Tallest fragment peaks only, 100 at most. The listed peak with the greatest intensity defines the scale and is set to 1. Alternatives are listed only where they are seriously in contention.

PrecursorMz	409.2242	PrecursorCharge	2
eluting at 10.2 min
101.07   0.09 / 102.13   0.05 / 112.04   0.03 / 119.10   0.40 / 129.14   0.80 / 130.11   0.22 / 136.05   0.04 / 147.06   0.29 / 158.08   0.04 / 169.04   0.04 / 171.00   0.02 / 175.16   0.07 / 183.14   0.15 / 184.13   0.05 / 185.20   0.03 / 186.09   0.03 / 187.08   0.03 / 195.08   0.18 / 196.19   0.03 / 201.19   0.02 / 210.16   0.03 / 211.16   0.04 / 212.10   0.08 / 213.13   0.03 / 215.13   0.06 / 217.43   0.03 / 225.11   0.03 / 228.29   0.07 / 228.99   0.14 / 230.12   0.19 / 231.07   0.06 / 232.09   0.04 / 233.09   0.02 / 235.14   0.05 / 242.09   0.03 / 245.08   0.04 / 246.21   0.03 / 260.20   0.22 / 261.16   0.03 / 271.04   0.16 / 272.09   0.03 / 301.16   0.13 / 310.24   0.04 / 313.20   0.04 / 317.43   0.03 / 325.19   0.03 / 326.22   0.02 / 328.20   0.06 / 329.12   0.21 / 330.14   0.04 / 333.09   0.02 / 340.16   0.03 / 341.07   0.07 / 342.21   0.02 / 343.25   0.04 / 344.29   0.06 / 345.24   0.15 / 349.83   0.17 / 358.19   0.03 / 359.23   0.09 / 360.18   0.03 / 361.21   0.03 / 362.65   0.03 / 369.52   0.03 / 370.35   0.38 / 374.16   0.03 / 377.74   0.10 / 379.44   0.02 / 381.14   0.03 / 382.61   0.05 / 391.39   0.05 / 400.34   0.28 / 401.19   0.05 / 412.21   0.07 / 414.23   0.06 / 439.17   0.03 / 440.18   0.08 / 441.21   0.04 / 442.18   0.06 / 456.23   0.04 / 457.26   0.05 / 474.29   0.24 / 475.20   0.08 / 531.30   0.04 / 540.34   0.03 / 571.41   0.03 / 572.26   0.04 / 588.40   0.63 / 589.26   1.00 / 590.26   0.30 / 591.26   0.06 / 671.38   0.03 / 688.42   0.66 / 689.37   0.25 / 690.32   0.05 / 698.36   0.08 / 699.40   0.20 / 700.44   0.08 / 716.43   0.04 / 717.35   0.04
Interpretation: TQGGDVIK, 0.99
Error: -0.3 ppm
Explained intensity: 34%
Cleavages seen: 7 of 7
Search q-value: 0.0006
Taxon: Ruminiclostridium cellulolyticum
Observed mass: 816.434 Da
Stretches of unproven order: none
Fragment assignments:
- 147.06: y1
- 260.20: y2
- 359.23: y3
- 474.29: y4
- 531.30: y5
- 588.40: y6
- 716.43: y7
- 230.12: b2
- 671.38: b7
- 129.14: y1-H2O
- 457.26: y4-NH3
- 698.36: y7-H2O
- 699.40: y7-NH3
- 349.83: y7-H2O^2
- 212.10: b2-H2O
- 442.18: b5-NH3
- 400.34: precursor-H2O^2
- 360.18: y3 isotope
- 475.20: y4 isotope
- 700.44: y7-NH3 isotope

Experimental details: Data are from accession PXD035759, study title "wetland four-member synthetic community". Sample conditions: organism: Ruminiclostridium cellulolyticum + Desulfovibrio vulgaris + Methanospirillum hungatei + Methanosaeta concilii; strain: H10 + Hildenborough + JF-1 + GP6; material: cells (quad-culture cell pellet); medium: modified VM medium with 10 g/L cellulose. Digestion enzyme: trypsin. Spectra were acquired by HCD fragmentation; the instrument was LTQ Orbitrap Elite. Fragments were measured at unit resolution, so match them within 0.5 m/z.